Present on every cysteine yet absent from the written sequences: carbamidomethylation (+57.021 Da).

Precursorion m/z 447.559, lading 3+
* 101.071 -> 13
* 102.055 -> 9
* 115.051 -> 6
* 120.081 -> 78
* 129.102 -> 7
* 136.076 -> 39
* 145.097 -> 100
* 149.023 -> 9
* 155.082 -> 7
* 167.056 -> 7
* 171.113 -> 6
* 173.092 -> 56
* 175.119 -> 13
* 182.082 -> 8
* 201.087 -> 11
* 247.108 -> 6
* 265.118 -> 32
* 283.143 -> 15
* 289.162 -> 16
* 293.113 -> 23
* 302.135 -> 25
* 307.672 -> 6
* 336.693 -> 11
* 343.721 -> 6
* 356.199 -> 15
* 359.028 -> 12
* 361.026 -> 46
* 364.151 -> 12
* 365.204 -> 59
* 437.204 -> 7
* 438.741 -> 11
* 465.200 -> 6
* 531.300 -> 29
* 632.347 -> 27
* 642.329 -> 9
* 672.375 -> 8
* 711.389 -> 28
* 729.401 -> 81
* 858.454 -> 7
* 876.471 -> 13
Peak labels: y1+ +R (175.119) | y2+ +N (289.162) | y3+ +K[GG] (531.300) | y4+ +T (632.347) | y5+ +P (729.401) | y5++ (365.204) | y6+ +F (876.471) | y6++ (438.741) | b2+ +TA (173.092) | b3+ +E (302.135) | b4+ +Y (465.200) | y4-H2O++ (307.672) | y5-H2O+ (711.389) | y5-H2O++ (356.199) | y6-H2O+ (858.454) | b2-H2O+ (155.082) | a2+ (145.097) | a4+ (437.204) | internal-AE (201.087) | internal-EY-CO (265.118) | internal-EY (293.113) | internal-AEY (364.151) | imm(E) (102.055) | imm(F) (120.081) | imm(Y) (136.076)
Interpretation: TAEYFPTK[GG]NR
Estimated confidence: 0.99
Modified residues: a diglycine remnant of ubiquitin on K8 | Bonds covered: 8 of 9 | Source protein: Inactive glycosyltransferase 25 family member 3 (Cercam, A3KGW5) | Protein positions: 190-199 | Order not shown by the fragments: T1-A2

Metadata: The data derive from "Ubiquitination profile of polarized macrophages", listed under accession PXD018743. Species sampled: Mus musculus. Recorded for this sample: material: macrophages; treatment: interleukin-4; extract: K-ε-GG ubiquitin remnant peptide enrichment. Enzyme: trypsin. Spectra from Q Exactive, fragmentation method HCD.